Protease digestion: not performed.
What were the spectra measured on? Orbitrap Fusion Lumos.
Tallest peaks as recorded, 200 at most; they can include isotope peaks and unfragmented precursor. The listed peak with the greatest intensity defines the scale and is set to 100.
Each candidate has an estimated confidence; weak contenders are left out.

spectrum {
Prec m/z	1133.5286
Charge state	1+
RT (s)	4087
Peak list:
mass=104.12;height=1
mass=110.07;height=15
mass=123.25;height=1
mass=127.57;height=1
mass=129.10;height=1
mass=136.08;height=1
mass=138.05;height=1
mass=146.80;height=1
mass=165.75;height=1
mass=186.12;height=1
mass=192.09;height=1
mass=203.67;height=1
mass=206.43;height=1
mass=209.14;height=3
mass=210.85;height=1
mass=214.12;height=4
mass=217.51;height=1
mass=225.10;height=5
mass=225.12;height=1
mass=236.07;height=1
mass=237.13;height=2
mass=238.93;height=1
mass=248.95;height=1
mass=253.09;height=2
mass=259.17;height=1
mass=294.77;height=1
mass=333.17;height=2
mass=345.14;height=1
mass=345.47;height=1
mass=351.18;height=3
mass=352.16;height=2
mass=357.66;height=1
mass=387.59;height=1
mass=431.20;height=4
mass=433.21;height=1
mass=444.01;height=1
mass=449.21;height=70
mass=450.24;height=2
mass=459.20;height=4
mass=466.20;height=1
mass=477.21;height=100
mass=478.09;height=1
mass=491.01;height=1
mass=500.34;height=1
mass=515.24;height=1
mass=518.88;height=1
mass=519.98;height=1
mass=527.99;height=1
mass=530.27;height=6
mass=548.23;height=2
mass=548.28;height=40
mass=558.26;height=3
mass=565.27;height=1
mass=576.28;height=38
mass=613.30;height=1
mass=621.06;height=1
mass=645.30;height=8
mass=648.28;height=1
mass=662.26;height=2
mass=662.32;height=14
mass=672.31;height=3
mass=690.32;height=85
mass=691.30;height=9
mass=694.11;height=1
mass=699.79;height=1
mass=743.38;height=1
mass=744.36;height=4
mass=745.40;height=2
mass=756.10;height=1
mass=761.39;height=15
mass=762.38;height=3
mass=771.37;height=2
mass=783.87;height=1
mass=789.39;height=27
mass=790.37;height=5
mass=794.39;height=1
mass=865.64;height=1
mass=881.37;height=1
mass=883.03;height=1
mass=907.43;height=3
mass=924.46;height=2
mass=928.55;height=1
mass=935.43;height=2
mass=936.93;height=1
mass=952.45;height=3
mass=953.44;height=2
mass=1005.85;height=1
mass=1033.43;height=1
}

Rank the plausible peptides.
{"[Gln->pyro-Glu]-QLDHVNVYY": 0.99}

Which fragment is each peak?
  345.14 y2+
  794.39 y6+
  225.12 b2+
  477.21 b4+
  576.28 b5+
  690.32 b6+
  789.39 b7+
  952.45 b8+
  459.20 b4-H2O+
  672.31 b6-H2O+
  771.37 b7-H2O+
  935.43 b8-NH3+
  449.21 a4+
  548.28 a5+
  662.32 a6+
  761.39 a7+
  186.12 internal VN-CO
  209.14 internal HV-CO
  214.12 internal VN
  225.10 internal DH-CO
  237.13 internal HV
  253.09 internal DH
  351.18 internal HVN
  352.16 internal DHV
  450.24 internal HVNV
  466.20 internal DHVN
  110.07 immonium H
  136.08 immonium Y

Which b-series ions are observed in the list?
b2, b4, b5, b6, b7 and b8.